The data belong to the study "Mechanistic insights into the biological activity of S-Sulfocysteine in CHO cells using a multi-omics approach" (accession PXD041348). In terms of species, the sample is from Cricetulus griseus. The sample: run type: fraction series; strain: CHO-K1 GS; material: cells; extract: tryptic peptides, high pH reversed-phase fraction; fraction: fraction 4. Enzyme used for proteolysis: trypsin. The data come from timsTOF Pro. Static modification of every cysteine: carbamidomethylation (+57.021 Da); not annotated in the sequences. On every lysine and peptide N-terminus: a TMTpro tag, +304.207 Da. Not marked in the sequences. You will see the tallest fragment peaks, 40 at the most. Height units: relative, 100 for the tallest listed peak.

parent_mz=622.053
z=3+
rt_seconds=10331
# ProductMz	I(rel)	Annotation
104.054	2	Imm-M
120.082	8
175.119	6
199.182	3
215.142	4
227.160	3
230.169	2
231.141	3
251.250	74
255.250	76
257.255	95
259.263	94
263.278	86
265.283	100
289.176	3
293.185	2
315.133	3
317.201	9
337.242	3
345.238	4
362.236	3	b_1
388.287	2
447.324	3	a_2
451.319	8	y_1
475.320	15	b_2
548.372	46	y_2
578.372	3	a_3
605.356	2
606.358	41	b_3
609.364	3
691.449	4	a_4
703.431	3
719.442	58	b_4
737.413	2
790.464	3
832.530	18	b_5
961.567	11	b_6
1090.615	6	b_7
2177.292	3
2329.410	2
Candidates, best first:
  GIMLLEELLPK 0.99
Mods: only the fixed ones
Calculated monoisotopic mass: 1863.1400 Da
Explained intensity: 27%
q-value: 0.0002